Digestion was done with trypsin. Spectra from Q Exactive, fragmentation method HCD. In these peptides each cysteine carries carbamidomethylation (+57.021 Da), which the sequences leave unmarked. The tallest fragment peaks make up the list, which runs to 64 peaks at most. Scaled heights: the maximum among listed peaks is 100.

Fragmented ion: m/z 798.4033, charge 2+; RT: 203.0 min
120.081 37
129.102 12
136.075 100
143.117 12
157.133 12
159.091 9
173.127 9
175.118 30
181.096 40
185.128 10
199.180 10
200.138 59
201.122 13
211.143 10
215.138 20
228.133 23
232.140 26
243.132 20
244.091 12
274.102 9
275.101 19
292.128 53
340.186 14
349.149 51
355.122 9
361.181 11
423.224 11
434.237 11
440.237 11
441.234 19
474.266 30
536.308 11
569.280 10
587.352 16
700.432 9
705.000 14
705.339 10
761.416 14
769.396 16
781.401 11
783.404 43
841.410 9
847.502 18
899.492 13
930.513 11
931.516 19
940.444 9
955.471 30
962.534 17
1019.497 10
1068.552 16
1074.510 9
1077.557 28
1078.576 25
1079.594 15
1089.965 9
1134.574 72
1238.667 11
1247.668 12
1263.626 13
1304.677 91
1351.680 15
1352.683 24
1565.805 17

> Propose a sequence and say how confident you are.
YQGLGN[+0.9840]DFLILEGR
Probability correct: 99%

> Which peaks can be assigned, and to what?
120.081 = Imm-F, 136.075 = Imm-Y, 175.118 = y1, 215.138 = internal LE-CO, 228.133 = internal GLG, 232.140 = y2, 243.132 = internal LE, 275.101 = b2-NH3, 292.128 = b2, 349.149 = b3, 361.181 = y3, 474.266 = y4, 587.352 = y5, 700.432 = y6, 847.502 = y7, 962.534 = y8, 1077.557 = y9, 1134.574 = y10, 1247.668 = y11, 1304.677 = y12

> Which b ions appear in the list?
b2 and b3.

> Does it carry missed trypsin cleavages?
Zero missed sites.